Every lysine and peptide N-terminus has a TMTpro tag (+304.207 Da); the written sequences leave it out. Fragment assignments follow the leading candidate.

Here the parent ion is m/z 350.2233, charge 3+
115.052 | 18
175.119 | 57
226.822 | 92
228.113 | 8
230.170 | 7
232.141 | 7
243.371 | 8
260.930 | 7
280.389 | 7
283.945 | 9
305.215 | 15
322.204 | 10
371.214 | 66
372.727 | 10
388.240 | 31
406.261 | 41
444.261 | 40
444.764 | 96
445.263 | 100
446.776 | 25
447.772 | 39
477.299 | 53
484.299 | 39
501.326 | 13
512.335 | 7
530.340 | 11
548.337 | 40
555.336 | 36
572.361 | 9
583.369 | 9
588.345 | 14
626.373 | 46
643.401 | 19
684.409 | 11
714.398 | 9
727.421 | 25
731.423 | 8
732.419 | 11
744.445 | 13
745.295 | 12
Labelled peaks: 175.119 = y1 +R, 388.240 = y3 +GR, 501.326 = y4 +L, 572.361 = y5 +A, 643.401 = y6 +A, 322.204 = y6++, 406.261 = b1 +T, 477.299 = b2 +A, 548.337 = b3 +A, 371.214 = y3-NH3, 484.299 = y4-NH3, 555.336 = y5-NH3, 626.373 = y6-NH3, 305.215 = tag ion
Call: TAALGRR, very high
Mods: only the fixed ones
Molecular formula: C38[13C]7H82N14[15N]2O12
Matched intensity: 44%
Backbone bonds with an ion: 5 of 6
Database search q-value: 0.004
Measured neutral mass: 1047.648 Da
Residues the ladder does not order: G5-R6

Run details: The sample was digested using trypsin. The instrument was Orbitrap Fusion Lumos.